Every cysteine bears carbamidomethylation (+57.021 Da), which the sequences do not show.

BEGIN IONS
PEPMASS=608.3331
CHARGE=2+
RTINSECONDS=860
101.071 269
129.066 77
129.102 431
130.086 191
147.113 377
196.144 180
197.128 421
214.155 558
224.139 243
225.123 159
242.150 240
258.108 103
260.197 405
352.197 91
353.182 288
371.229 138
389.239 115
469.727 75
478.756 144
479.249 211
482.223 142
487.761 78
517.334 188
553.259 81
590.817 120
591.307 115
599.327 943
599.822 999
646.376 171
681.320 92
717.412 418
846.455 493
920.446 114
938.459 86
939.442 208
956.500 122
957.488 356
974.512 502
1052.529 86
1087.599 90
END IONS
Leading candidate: QLQEAEKELK (near certain)
Mods: none; Chemical formula: C52H90N14O19; Mass error: +0.8 ppm; Backbone bonds with an ion: 9 of 9; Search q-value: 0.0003; From protein: Laminin subunit gamma-1 (LAMC1, P11047); Position in protein: 1467-1476; Protein's organism: Homo sapiens; Stretches of unproven order: none
What each peak is: {"y1": 147.113, "y2": 260.197, "y3": 389.239, "y4": 517.334, "y5": 646.376, "y6": 717.412, "y7": 846.455, "y8": 974.512, "y8(2+)": 487.761, "y9": 1087.599, "b2": 242.150, "y1-H2O": 129.102, "y1-NH3": 130.086, "y3-H2O": 371.229, "y8-H2O": 956.500, "y8-NH3": 957.488, "y8-H2O(2+)": 478.756, "y8-NH3(2+)": 479.249, "b2-H2O": 224.139, "b2-NH3": 225.123, "b3-H2O": 352.197, "b3-NH3": 353.182, "b4-NH3": 482.223, "b5-NH3": 553.259, "b6-H2O": 681.320, "b8-H2O": 938.459, "b8-NH3": 939.442, "b8-H2O(2+)": 469.727, "b9-NH3": 1052.529, "a1": 101.071, "a2": 214.155, "p-H2O(2+)": 599.327, "p-NH3(2+)": 599.822, "int QE": 258.108}

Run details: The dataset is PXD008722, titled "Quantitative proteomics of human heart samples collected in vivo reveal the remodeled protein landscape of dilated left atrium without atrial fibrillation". The sample was prepared from Homo sapiens. Sample details: material: right atrium biopsy; clinical group: mitral valve regurgitation; fraction: 7. The peptides result from digestion with trypsin. Instrument: Q Exactive (fragmentation by HCD).